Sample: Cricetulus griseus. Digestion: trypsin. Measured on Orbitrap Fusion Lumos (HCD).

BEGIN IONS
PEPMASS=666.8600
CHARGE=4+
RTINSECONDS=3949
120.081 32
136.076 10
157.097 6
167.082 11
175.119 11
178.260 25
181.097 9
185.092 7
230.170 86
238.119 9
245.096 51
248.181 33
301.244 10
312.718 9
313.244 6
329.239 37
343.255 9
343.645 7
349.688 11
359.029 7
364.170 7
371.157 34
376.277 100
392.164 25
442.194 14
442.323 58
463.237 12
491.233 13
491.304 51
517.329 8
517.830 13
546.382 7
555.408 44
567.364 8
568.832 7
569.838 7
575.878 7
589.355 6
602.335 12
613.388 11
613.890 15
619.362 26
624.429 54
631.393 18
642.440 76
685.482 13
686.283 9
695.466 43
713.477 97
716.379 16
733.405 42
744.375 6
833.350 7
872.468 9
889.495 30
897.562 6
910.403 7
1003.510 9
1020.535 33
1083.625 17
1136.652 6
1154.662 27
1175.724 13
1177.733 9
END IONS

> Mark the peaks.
{"imm F": 120.08, "int GV": 157.10, "int PS-H2O": 167.08, "int PS": 185.09, "cleaved tag": 230.17, "int PM[+15.9949]": 245.10, "a1": 301.24, "b1": 329.24, "int PSAD": 371.16, "y1": 376.28, "int PM[+15.9949]F": 392.16, "int PSADA": 442.19, "b2": 442.32, "int PM[+15.9949]FV": 491.23, "y2": 491.30, "b3": 555.41, "y3-NH3": 602.34, "y3": 619.36, "b4-H2O": 624.43, "b4": 642.44, "a5": 685.48, "b5-H2O": 695.47, "b5": 713.48, "y4-NH3": 716.38, "y4": 733.41, "y6-NH3": 872.47, "y6": 889.50, "b7": 897.56, "y7-NH3": 1003.51, "y7": 1020.54, "b9": 1083.63, "b10-H2O": 1136.65, "b10": 1154.66}

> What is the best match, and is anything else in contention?
[+229.1629]-VIISAPSADAPM[+15.9949]FVMGVNQDK[+229.1629] (fairly high, 95%)